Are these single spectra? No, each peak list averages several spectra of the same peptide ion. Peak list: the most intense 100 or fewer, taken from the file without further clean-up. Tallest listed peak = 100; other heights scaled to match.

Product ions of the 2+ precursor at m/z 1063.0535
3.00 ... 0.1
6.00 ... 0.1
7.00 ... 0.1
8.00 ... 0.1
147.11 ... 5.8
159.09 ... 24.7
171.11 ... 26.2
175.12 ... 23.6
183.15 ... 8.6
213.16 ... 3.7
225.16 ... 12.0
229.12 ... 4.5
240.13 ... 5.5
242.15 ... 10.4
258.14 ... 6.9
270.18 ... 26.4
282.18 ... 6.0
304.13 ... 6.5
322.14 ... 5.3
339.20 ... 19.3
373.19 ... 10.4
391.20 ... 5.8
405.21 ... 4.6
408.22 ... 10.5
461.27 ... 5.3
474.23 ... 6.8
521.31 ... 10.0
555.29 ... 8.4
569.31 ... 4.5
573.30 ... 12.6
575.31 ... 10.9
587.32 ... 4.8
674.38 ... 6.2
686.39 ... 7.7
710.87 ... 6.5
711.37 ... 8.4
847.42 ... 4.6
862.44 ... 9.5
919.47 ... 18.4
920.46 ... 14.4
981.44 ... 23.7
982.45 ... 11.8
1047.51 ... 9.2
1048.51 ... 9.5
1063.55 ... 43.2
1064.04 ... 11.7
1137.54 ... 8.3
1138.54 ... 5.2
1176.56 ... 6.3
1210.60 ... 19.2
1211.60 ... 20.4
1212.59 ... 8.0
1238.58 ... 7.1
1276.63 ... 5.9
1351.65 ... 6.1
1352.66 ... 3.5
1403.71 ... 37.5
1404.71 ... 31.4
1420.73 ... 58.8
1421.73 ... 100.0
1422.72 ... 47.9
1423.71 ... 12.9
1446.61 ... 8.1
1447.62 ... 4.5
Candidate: VGLSFSLPIYQ[Deamidated]GGMVNSQVK
ID confidence: almost certain
Other contenders: -
PTMs: deamidation on Q11
Calculated monoisotopic mass: 2124.0925 Da
Matched intensity: 54%
From protein: Outer membrane protein TolC (tolC, P02930)
Species: Escherichia coli
Identified fragments: 147.11 y1+, 171.11 internal GL, 240.13 internal GLS-H2O, 258.14 internal GLS, 270.18 b3+, 304.13 internal SFS-H2O, 322.14 internal SFS, 339.20 b4-H2O+, 405.21 internal GLSF, 461.27 y4+, 573.30 b6-H2O+, 575.31 y5+, 674.38 y6+, 686.39 b7-H2O+, 711.37 y13++, 862.44 y8+, 919.47 y9+, 920.46 y9+ 13C, 1048.51 y10+, 1211.60 y11+, 1212.59 y11+ 13C, 1403.71 y13-H2O+, 1404.71 y13-H2O+ 13C, 1421.73 y13+, 1422.72 y13+ 13C, 1423.71 y13+ 13C2

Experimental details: The sample was taken from Escherichia coli. Fragment ions were generated by HCD.